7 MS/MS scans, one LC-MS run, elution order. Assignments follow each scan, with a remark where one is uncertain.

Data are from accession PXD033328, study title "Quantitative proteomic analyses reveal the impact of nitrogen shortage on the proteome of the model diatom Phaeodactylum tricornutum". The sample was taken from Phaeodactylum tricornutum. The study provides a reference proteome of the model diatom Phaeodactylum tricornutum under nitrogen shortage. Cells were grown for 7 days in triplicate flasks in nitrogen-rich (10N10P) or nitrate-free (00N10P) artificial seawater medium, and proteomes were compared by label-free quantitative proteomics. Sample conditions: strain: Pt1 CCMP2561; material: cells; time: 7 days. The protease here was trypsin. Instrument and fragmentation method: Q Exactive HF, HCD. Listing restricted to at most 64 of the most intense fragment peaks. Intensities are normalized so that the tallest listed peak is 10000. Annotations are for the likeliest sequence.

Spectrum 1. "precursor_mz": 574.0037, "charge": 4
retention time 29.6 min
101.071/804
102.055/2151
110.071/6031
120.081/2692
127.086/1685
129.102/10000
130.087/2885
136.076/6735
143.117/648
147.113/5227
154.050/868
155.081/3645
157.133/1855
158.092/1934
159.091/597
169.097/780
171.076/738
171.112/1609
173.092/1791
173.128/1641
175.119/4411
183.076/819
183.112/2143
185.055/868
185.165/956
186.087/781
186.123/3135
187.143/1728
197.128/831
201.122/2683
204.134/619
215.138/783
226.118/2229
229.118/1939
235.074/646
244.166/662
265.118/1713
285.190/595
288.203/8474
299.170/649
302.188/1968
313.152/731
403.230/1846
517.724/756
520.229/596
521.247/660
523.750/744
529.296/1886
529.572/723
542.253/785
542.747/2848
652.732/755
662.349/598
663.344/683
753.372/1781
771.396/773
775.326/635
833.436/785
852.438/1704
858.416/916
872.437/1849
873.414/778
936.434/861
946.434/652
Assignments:
y1-H2O 129.102
immonium Y 136.076
immonium H 110.071
y1 147.113
y1-NH3 130.087
a1 102.055
a2 173.092
b2-H2O 183.076
y9 2+ 523.750
Assignment: EALDDYHC[+57.0215]EIHSM[+15.9949]VVESNK with an M+1 precursor - 55%

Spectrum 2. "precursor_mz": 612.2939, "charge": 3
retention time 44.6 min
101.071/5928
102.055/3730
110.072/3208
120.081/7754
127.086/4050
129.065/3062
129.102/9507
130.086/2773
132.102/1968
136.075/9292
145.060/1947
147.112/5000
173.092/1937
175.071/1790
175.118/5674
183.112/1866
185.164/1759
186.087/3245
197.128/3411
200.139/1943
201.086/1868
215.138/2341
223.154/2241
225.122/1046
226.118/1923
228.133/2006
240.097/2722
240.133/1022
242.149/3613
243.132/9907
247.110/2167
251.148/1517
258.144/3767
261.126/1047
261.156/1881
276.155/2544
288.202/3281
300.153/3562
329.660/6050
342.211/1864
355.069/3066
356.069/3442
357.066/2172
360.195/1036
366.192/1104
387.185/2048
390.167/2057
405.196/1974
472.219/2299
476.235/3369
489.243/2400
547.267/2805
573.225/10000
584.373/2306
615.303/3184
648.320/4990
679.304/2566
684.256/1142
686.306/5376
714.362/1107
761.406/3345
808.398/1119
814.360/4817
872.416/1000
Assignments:
b5 573.225
y1-H2O 129.102
immonium Q 101.071
b6 686.306
y1 147.112
y6 648.320
b7 814.360
y2-H2O 258.144
immonium E 102.055
y4 476.235
y7 761.406
y5 547.267
y1-NH3 130.086
y2 276.155
y3-H2O 387.185
y3 405.196
Assignment: GERDDLQQELTAAEEK with an M+3 precursor - 90%; GERDDLQQ[+0.9840]ELTAAEEK with an M+2 precursor - 10%
The extra dalton could be deamidation or an isotope peak.
Monoisotopic mass: 1830.8595 Da; Organism: Phaeodactylum tricornutum

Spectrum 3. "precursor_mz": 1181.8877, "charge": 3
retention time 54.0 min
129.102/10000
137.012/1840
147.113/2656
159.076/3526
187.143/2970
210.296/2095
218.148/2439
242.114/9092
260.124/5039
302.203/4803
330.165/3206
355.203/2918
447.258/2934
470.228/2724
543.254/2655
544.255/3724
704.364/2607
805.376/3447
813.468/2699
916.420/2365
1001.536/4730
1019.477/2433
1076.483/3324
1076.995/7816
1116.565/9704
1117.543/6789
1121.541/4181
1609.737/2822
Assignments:
y1-H2O 129.102
b3-H2O 242.114
b3 260.124
y12 1121.541
internal PPSFN 13C 544.255
b2 159.076
y16 2+ 805.376
y21 2+ 1076.483
internal TLD 330.165
y5 447.258
b4-H2O 355.203
y16 1609.737
b5-H2O 470.228
y1 147.113
internal PPSFN 543.254
y8 704.364
y2 218.148
Assignment: SATLDTSASSSSKPAPPSFNPFEDSSKDDAASAAAK with an M+1 precursor - 80%; SATLDTSASSSSKPAPPSFN[+0.9840]PFEDSSKDDAASAAAK - 10%
The extra dalton could be deamidation or an isotope peak.
Organism: Phaeodactylum tricornutum

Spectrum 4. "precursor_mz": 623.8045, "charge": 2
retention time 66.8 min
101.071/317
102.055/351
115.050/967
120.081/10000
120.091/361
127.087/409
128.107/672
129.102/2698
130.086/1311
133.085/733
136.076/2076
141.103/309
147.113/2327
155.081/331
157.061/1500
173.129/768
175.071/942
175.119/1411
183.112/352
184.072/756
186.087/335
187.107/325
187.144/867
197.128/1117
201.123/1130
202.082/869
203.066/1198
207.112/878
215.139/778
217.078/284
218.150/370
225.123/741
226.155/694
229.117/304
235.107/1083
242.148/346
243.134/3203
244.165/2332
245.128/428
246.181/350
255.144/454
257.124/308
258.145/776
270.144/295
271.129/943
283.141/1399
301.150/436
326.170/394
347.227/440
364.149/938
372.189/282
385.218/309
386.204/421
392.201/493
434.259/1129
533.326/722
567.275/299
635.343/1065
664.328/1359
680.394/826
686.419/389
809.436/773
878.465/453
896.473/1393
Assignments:
immonium F 120.081
y1-H2O 129.102
y1 147.113
y8 896.473
y1-NH3 130.086
b2 203.066
y4 434.259
a2 175.071
internal FSE 364.149
y6 680.394
y7 809.436
y5 533.326
y8-H2O 878.465
y3 347.227
immonium E 102.055
y2 246.181
Assignment: SDFSEFVSTVK with an M+1 precursor - 99%
Monoisotopic mass: 1244.5925 Da; Organism: Phaeodactylum tricornutum

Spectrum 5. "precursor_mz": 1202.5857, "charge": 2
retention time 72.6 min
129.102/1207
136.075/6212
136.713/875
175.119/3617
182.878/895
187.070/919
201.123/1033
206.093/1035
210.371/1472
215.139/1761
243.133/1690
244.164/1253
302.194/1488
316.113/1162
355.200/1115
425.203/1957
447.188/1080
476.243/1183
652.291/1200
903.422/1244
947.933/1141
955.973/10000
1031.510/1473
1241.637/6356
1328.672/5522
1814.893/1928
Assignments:
y19 2+ 955.973
y12 1241.637
immonium Y 136.075
y13 1328.672
y1 175.119
internal PPTE 425.203
a2 215.139
b2 243.133
y10 1031.510
y4 476.243
internal IS 201.123
Assignment: ELYSPPTESASPLGAANEISVDR with an M+1 precursor - 90%
Monoisotopic mass: 2402.1601 Da; Organism: Phaeodactylum tricornutum

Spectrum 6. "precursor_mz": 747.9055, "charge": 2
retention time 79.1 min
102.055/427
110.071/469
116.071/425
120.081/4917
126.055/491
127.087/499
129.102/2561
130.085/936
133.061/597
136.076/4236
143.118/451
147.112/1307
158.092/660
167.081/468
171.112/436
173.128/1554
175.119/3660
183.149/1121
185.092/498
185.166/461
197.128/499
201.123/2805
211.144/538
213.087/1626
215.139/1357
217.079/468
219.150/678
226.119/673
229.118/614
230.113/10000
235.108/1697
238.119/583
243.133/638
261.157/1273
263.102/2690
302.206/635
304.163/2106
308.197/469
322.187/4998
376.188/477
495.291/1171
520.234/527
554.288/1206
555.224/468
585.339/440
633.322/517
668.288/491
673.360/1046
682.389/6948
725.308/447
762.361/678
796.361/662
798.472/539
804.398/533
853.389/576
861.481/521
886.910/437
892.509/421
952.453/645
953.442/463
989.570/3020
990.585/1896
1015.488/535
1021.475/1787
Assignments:
y6 682.389
immonium F 120.081
y9 989.570
b2 263.102
y1-H2O 129.102
a2 235.108
y1 147.112
y2 261.157
y9 2+ 495.291
y1-NH3 130.085
b3 376.188
internal PPL 308.197
y5 585.339
immonium E 102.055
y8 892.509
Assignment: FDIEPPLPPNLNK with an M+1 precursor - 99%
Monoisotopic mass: 1492.7926 Da; Organism: Phaeodactylum tricornutum

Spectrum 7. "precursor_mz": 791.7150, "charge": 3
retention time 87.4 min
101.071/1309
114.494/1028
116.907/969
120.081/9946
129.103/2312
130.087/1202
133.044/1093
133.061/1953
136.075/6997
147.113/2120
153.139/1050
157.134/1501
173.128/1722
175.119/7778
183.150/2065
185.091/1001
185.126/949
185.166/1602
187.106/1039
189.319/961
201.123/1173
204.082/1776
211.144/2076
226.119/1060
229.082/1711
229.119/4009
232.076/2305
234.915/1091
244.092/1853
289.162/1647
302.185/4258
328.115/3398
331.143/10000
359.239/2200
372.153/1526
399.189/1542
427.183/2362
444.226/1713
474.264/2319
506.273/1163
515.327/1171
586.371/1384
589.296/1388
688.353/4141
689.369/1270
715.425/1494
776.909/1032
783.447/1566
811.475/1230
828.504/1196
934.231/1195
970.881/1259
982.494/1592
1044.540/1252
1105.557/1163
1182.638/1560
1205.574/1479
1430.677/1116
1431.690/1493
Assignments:
b3 331.143
y1 175.119
y6 688.353
y4 474.264
b2 232.076
y3 359.239
a2 204.082
b4 444.226
y7-H2O 783.447
y12 13C 1431.690
y5 589.296
y9 1044.540
y12 1430.677
a1 133.044
Assignment: C[+57.0215]AVLPISSNPEC[+57.0215]NEIVDDIAR with an M+1 precursor - 98%
Monoisotopic mass: 2371.1148 Da; Organism: Phaeodactylum tricornutum